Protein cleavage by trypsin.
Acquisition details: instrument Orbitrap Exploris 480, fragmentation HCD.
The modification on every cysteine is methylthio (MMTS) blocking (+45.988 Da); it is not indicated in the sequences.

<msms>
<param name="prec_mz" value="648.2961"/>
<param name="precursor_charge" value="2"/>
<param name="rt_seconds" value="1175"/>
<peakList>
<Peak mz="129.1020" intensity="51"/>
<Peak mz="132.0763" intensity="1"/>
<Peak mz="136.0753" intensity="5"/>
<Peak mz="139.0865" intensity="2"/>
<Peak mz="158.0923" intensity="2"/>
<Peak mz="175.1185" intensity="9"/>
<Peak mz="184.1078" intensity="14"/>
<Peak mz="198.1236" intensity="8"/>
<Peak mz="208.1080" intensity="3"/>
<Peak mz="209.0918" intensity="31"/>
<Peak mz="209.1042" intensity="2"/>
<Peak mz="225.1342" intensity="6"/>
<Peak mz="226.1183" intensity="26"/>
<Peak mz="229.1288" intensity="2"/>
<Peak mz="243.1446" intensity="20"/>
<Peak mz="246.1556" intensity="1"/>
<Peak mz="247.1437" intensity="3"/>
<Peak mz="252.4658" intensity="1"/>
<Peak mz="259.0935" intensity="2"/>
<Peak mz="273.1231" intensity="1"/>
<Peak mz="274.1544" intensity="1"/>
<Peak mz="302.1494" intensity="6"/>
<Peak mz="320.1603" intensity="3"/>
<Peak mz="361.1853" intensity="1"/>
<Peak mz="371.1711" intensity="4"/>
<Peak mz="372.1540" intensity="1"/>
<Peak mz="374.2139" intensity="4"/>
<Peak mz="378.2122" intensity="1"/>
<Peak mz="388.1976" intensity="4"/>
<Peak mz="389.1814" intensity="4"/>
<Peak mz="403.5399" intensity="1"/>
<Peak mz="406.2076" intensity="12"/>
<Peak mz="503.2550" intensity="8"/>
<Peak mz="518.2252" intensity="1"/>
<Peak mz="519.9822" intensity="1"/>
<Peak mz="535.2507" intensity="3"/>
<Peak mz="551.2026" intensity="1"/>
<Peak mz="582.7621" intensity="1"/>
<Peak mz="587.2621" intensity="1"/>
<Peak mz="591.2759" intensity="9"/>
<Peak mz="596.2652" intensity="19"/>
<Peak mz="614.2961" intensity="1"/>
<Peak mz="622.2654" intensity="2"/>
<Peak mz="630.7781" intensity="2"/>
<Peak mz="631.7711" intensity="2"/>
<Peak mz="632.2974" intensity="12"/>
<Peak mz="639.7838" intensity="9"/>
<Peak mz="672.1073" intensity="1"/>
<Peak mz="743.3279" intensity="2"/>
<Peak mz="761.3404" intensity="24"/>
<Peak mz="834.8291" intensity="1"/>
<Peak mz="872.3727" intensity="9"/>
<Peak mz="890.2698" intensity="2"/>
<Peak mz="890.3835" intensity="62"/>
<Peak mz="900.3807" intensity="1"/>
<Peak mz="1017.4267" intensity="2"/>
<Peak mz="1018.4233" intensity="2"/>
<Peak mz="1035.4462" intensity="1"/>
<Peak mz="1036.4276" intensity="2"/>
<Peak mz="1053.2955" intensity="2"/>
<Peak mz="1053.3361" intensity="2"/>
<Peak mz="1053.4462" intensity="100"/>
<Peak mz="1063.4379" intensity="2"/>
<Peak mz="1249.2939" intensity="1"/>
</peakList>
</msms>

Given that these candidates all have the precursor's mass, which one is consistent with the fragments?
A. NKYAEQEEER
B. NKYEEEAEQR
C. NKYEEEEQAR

(C)

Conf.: secure
Peak assignments: Imm-Y (136.0753); y1-NH3 (158.0923); y1 (175.1185); b2-H2O (225.1342); b2-NH3 (226.1183); y2-NH3 (229.1288); b2 (243.1446); y2 (246.1556); int EE (259.0935); y3 (374.2139); a3 (378.2122); b3-H2O (388.1976); b3-NH3 (389.1814); b3 (406.2076); y4 (503.2550); b4-NH3 (518.2252); b4 (535.2507); y9-NH3^2 (582.7621); y9^2 (591.2759); y5 (632.2974); p-NH3^2 (639.7838); y6-H2O (743.3279); y6 (761.3404); y7-H2O (872.3727); y7 (890.3835); y8-NH3 (1036.4276); y8 (1053.4462)